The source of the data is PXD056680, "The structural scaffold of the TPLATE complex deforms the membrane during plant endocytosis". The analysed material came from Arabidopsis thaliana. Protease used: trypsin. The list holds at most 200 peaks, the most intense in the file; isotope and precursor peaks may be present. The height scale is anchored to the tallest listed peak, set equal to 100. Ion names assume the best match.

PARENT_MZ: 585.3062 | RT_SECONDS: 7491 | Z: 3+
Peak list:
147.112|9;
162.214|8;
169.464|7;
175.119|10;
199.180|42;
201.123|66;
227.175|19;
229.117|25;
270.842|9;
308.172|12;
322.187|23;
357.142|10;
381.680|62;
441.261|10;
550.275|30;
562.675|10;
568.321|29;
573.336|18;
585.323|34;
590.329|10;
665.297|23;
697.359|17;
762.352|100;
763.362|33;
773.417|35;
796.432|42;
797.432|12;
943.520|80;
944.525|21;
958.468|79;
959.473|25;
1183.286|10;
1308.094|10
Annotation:
y1 +R 175.119
y2 +F 322.187
y4 +NN 550.275
y5 +D 665.297
y6 +P 762.352
y6²⁺ 381.680
y8 +PV 958.468
b2 +DL 229.117
b6 697.359
b7 +V 796.432
a2 201.123
AHV internal 308.172
y6 isotope 763.362
b7 isotope 797.432
y8 isotope 959.473
Best hit: DLFLAHVPVPDNNFR
Match confidence: confident
Formula: C81H120N22O22; Calculated mass: 1752.8948 Da; Precursor error: +1.1 ppm; Matched intensity: 60%; Bonds covered: 8 of 14; Taxon: Arabidopsis thaliana; Order not fixed by the main ion series: D1-L2, F3-H6, P8-V9